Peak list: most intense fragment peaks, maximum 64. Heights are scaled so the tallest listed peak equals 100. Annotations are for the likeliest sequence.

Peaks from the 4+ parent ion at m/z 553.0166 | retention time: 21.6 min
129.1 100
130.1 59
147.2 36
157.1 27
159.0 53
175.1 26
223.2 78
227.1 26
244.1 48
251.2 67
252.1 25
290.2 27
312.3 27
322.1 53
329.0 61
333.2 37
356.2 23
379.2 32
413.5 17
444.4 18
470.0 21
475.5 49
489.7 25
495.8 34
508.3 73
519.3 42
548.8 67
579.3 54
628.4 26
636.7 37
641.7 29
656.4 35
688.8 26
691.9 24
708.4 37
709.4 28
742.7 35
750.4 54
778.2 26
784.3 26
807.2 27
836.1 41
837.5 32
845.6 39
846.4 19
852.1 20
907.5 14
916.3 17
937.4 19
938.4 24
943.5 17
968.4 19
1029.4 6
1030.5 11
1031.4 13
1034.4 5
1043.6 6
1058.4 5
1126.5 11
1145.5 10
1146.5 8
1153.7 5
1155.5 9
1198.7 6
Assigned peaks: 147.2 y1, 333.2 y2, 519.3 y3, 656.4 y4, 943.5 y7, 1030.5 y8, 636.7 y10++, 916.3 y15++, 251.2 b2, 379.2 b3, 508.3 b4, 579.3 b5, 290.2 b5++, 708.4 b6, 937.4 b8, 356.2 b9+++, 129.1 y1-H2O, 807.2 y13-H2O++, 223.2 a2, 548.8 p-H2O++++, 159.0 W immonium
Possible sequences: {"HLQEAEQTKNSGTEHWWK": "firm, 99%"}
Modifications: none | Molecular formula: C97H141N29O31 | Monoisotopic mass: 2208.0348 Da | Bond coverage: 13 of 17 | From protein: Importin-9 (IPO9, Q96P70) | Taxon: Homo sapiens

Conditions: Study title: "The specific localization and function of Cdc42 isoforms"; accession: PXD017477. Sample organism: Homo sapiens. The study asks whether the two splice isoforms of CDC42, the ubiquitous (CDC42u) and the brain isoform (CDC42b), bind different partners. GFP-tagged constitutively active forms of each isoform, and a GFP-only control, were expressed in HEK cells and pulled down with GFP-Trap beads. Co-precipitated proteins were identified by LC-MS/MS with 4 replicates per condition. The protein sample was treated with trypsin for digestion. Precursors were fragmented using HCD; instrument: Orbitrap Fusion. Fragment tolerance: 0.5 m/z.